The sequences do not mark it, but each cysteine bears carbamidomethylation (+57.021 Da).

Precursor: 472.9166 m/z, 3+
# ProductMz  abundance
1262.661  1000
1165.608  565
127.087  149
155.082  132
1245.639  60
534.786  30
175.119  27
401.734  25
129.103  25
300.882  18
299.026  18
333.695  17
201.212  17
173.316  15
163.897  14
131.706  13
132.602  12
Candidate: GPPPGPSRPSPGSAR
Estimated confidence: 0.90
Modifications: none | Elemental formula: C60H97N21O19 | Monoisotopic mass: 1415.7270 Da | Mass error: +0.7 ppm | From protein: Serine/arginine repetitive matrix protein 2-like (LOC113508830, A0A7E5X5N9) | Position in protein: 412-426 | Species: Trichoplusia ni | Observed mass: 1415.728 Da | Residues the ladder does not order: G1-P2, G5-A14
Peaks accounted for: y13 (1262.661) | y12 (1165.608) | a2 (127.087) | b2 (155.082) | y13-NH3 (1245.639) | y11(2+) (534.786) | y1 (175.119)

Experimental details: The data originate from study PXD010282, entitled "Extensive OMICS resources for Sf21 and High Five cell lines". Species listed for the study: Spodoptera frugiperda and Trichoplusia ni. Sample conditions: strain: High Five; material: cells; extract: tryptic peptides, high pH reversed-phase prefractionated; method: MaxQuant Andromeda peak list, HCD FTMS. Proteolysis was carried out with trypsin. Multiply charged fragments may be listed at their singly charged m/z, since the data were charge-deconvoluted.